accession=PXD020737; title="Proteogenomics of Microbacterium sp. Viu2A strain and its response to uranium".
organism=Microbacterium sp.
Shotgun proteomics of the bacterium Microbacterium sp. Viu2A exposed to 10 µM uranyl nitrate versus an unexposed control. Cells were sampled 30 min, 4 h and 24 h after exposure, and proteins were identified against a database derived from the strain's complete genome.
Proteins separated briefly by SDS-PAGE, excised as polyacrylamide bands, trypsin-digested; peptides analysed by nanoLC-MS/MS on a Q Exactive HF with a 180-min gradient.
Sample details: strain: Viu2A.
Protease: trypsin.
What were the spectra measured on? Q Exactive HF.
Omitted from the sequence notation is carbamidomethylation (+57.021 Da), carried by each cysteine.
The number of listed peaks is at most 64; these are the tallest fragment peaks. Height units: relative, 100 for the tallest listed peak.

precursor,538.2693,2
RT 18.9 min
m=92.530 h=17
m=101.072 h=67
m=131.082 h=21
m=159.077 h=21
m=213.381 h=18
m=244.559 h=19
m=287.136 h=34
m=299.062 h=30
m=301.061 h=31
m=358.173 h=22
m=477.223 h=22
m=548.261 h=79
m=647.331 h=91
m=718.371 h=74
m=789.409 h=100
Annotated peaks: y4 = 477.223; y5 = 548.261; y6 = 647.331; y7 = 718.371; y8 = 789.409; b2 = 159.077; b3 = 287.136; b4 = 358.173; a2 = 131.082; imm Q = 101.072
Match: SAQAAVAACAR (high, 99%)
PTMs: only the fixed ones; Explained intensity: 82%; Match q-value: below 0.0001; Residues the ladder does not order: S1-A2, A8-R11